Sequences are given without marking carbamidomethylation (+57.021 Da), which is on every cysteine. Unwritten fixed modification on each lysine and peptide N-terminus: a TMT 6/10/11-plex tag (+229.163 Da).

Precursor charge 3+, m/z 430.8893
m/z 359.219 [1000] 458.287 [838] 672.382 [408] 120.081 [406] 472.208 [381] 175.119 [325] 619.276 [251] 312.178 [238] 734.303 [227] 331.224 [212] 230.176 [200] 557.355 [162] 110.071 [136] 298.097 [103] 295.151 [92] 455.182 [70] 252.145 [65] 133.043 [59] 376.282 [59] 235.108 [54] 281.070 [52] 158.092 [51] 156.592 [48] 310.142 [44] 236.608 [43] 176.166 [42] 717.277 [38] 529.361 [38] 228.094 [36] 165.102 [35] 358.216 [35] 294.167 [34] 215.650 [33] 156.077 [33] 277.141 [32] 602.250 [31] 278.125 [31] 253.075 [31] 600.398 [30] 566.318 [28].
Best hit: EVVDFCHR
P(correct): 0.99
Elemental formula: C53[13C]4H88N15[15N]O16S
Calculated monoisotopic mass: 1289.6389 Da
Cleavages seen: 5 of 7
Source protein: D-tagatose-1,6-bisphosphate aldolase subunit GatY (gatY, Q8X4R2)
Position in protein: 119-126
Measured neutral mass: 1289.646 Da
Order not shown by the fragments: E1-V3
Peak annotations:
m/z 359.219 [1000] [none] 458.287 [838] [none] 672.382 [408] [b4] 120.081 [406] [immonium F] 472.208 [381] [y3] 175.119 [325] [y1] 619.276 [251] [y4] 312.178 [238] [y2] 734.303 [227] [y5] 331.224 [212] [none] 230.176 [200] [none] 557.355 [162] [none] 110.071 [136] [immonium H] 298.097 [103] [int(CH)] 295.151 [92] [y2-NH3] 455.182 [70] [y3-NH3] 252.145 [65] [none] 133.043 [59] [immonium C(cam)] 376.282 [59] [none] 235.108 [54] [none] 281.070 [52] [none] 158.092 [51] [y1-NH3] 156.592 [48] [y2(2+)] 310.142 [44] [y4(2+)] 236.608 [43] [y3(2+)] 176.166 [42] [none] 717.277 [38] [y5-NH3] 529.361 [38] [none] 228.094 [36] [y3-NH3(2+)] 165.102 [35] [none] 358.216 [35] [none] 294.167 [34] [y2-H2O] 215.650 [33] [none] 156.077 [33] [none] 277.141 [32] [none] 602.250 [31] [y4-NH3] 278.125 [31] [none] 253.075 [31] [none] 600.398 [30] [none] 566.318 [28] [none].

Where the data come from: Derived from Escherichia coli. Sample conditions: strain: DH5-alpha; material: cell lysate digest; medium: LB broth. Enzyme: trypsin. Instrument: Orbitrap Fusion; fragmentation: HCD.